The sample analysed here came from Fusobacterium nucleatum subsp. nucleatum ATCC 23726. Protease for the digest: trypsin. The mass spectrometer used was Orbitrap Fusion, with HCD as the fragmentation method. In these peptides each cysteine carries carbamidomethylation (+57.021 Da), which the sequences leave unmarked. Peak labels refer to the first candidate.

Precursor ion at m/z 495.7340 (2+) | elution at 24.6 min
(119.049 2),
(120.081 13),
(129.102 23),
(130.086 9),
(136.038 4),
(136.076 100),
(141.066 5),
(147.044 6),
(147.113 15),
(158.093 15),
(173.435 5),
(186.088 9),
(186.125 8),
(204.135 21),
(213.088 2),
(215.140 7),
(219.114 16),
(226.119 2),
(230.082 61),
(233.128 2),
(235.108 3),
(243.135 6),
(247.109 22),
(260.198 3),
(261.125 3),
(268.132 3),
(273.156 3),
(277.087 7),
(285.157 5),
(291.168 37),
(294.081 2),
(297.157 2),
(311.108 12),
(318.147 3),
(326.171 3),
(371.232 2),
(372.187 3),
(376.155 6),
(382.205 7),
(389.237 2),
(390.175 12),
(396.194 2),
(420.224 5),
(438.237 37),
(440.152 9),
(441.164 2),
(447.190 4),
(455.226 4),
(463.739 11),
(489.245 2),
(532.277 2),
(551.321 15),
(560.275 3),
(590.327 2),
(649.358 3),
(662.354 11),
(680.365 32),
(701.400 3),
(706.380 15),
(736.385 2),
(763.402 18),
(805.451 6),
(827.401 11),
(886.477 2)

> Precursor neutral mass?
989.453 Da, i.e. (m/z − 1.00728) × 2.

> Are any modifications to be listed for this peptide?
Yes, the peptide bears oxidation on M2.

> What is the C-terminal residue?
Residue: lysine (K).

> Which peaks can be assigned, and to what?
147.113 → y1
204.135 → y2
291.168 → y3
438.237 → y4
551.321 → y5
680.365 → y6
827.401 → y7
311.108 → b2
440.152 → b3
129.102 → y1-18
130.086 → y1-17
186.125 → y2-18
273.156 → y3-18
420.224 → y4-18
662.354 → y6-18
763.402 → y7-64
247.109 → b2-64
376.155 → b3-64
463.739 → prec-64(2+)
215.140 → EI-28 internal
235.108 → FS internal
243.135 → EI internal
277.087 → M[Oxidation]E internal
120.081 → imm(F)
136.076 → imm(Y)

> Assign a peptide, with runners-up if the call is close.
YM[Oxidation]EIFSGK
Estimated probability: 0.99
Lower-ranked matches: none

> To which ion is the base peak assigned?
Peak at m/z 136.076, assigned imm(Y): the immonium ion of tyrosine.

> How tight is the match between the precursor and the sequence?
A theoretical m/z of 495.7337 puts the error at +0.6 ppm.